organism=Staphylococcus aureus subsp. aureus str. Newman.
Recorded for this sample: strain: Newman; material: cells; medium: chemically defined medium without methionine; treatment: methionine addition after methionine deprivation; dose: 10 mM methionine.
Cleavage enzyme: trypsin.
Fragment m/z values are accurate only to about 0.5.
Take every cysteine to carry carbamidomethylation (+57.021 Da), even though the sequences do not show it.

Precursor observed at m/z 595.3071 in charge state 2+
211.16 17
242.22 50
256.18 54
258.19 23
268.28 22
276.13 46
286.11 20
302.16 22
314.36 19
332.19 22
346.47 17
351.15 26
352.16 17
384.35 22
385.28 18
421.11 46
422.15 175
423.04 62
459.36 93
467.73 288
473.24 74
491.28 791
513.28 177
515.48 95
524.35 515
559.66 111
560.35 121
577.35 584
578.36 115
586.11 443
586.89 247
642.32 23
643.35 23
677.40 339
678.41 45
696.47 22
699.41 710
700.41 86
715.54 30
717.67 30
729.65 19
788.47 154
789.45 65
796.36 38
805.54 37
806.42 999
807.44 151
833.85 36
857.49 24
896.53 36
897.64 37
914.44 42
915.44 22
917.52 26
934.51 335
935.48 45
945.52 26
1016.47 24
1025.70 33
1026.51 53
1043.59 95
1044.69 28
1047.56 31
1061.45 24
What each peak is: {"276.13": "y2", "491.28": "y4", "677.40": "y6", "806.42": "y7", "934.51": "y8", "467.73": "y8²⁺", "1047.56": "y9", "524.35": "y9²⁺", "559.66": "y10²⁺", "256.18": "b3", "384.35": "b4", "513.28": "b5", "699.41": "b7", "914.44": "b9", "1043.59": "b10", "258.19": "y2-H2O", "473.24": "y4-H2O", "788.47": "y7-H2O", "917.52": "y8-NH3", "515.48": "y9-H2O²⁺", "796.36": "b8-NH3", "896.53": "b9-H2O", "1026.51": "b10-NH3", "586.11": "precursor-H2O²⁺", "678.41": "y6 13C", "700.41": "b7 13C", "807.44": "y7 13C", "915.44": "b9 13C", "935.48": "y8 13C", "1044.69": "b10 13C"}
Peptide matches: {"AAIKEADNTEK": "99%"}
Modifications: none
Molecular formula: C49H84N14O20
Theoretical neutral mass: 1188.5986 Da
Explained intensity: 73%
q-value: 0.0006
Species: Staphylococcus aureus
Residues the ladder does not order: A6-D7, N8-T9